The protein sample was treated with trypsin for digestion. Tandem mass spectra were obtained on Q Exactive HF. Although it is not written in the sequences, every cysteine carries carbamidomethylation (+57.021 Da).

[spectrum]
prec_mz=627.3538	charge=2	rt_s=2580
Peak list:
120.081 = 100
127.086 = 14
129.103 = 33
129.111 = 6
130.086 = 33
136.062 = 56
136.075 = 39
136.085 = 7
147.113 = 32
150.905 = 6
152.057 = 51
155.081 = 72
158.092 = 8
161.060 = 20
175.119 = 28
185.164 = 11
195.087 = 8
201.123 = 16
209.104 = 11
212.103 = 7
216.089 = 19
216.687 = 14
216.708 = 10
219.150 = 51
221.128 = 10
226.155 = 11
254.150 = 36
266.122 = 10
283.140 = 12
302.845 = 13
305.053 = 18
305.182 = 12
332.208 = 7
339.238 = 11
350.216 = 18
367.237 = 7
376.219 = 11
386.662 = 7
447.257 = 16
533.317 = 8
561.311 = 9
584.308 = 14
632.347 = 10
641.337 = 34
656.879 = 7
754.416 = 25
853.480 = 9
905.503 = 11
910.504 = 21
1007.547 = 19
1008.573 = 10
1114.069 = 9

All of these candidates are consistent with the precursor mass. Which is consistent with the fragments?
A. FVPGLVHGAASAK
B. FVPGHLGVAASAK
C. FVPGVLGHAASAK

Candidate C, FVPGVLGHAASAK. The b and y ions that match come to 8 for A, 7 for B and 10 for C.

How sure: firm
Assigned peaks:
ion	m/z
imm(F)	120.081
y1-H2O	129.103
y1-NH3	130.086
y1	147.113
y2-NH3	201.123
a2	219.150
int VPG	254.150
int GHA	266.122
y3	305.182
y4	376.219
y5	447.257
int PGVLGH	561.311
y6	584.308
y7	641.337
y8	754.416
y9	853.480
y10	910.504
y11	1007.547